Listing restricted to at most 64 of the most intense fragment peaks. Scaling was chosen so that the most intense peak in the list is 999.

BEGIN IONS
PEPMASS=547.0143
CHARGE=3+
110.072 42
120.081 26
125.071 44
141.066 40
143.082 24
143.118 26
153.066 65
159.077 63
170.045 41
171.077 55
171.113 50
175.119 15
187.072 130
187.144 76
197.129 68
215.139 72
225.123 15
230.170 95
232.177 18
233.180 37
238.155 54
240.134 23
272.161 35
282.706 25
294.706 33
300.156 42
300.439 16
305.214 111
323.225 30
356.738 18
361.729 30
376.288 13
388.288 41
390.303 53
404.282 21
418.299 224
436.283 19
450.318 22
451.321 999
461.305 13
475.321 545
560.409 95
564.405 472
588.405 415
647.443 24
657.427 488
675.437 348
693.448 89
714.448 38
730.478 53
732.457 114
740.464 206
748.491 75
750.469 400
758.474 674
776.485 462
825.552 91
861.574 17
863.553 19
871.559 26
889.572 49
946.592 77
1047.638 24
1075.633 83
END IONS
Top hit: (tmtpro)-LGLSTLGELK(tmtpro)
Certainty: 99%
Modifications: a TMTpro tag on the N-terminus and a TMTpro tag on K10 | Elemental formula: C62[13C]14H133N13[15N]4O21 | Bond coverage: 9 of 9 | Species: Homo sapiens | Neutral mass: 1638.021 Da | Order taken from the database: none
Peak assignments:
y1: 451.32
y2: 564.41
y2^2: 282.71
y3: 693.45
y4: 750.47
y5: 863.55
b1: 418.30
b2: 475.32
b3: 588.41
b4: 675.44
b5: 776.49
b6: 889.57
b7: 946.59
b8: 1075.63
y4-H2O: 732.46
b4-H2O: 657.43
b5-H2O: 758.47
b6-H2O: 871.56
a1: 390.30
a3: 560.41
a4: 647.44
a5: 748.49
a6: 861.57
a8: 1047.64
GL-CO internal: 143.12
GE-CO internal: 159.08
GL internal: 171.11
GE internal: 187.07
TL-CO internal: 187.14
TL-H2O internal: 197.13
TL internal: 215.14
TLG internal: 272.16
LGE internal: 300.16
tag ion: 305.21

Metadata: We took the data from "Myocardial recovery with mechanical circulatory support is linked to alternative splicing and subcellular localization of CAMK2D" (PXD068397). The specimen is from Homo sapiens. Digestion enzyme: trypsin. The experiment used Q Exactive HF-X as its mass spectrometer. These are deconvoluted peaks, so an ion of higher charge, the precursor included, can appear at its 1+ m/z.